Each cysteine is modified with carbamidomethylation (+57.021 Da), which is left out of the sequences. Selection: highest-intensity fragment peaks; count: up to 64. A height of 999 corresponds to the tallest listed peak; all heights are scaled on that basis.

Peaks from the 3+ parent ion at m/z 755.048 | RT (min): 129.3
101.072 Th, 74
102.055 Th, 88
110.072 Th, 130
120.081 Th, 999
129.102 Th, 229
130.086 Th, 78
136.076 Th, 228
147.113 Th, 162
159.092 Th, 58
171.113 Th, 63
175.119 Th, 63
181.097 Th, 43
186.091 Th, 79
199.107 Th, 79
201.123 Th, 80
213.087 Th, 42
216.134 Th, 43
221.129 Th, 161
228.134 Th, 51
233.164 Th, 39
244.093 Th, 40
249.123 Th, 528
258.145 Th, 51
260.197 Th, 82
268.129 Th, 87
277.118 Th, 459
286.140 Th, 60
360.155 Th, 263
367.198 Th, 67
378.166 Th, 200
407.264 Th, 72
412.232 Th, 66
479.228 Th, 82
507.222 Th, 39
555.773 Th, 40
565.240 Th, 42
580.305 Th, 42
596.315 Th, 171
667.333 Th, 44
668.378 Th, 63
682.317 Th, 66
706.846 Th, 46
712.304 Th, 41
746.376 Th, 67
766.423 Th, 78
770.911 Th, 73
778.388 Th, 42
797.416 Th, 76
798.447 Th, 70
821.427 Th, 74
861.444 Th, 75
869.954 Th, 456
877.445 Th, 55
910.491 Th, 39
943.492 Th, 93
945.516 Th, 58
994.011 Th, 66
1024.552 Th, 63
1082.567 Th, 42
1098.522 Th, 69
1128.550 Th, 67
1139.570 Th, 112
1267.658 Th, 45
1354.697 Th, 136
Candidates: {"FETFPTSVSKDNLENFFIK": 0.99}
Monoisotopic mass: 2262.1208 Da | Precursor neutral mass: 2262.122 Da | Order not shown by the fragments: F1-E2, S7-V8, N15-F16
Fragment assignments:
120.08,immonium F
249.12,a2+
277.12,b2+
869.95,y15++
360.16,b3-H2O+
129.10,y1-H2O+
378.17,b3+
147.11,y1+
1354.70,y11+
1139.57,y9+
943.49,y16++
102.06,immonium E
268.13,int. PTS-H2O
260.20,y2+
199.11,int. PT
130.09,y1-NH3+
797.42,y6+
861.44,y15-NH3++
821.43,y14++
770.91,y13++
407.26,y3+
994.01,y17++
171.11,int. PT-CO
1024.55,y8+
668.38,y5+
286.14,int. PTS
228.13,int. NL
1267.66,y10+
181.10,int. PT-H2O
216.13,int. SK
244.09,int. EN
910.49,y7+
507.22,b4-H2O+

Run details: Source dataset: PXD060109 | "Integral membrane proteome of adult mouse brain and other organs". The sample was prepared from Mus musculus. Sample conditions: genotype: wild type; material: kidney; extract: integral membrane fraction (carbonate-extracted); time: adult. Digested with trypsin.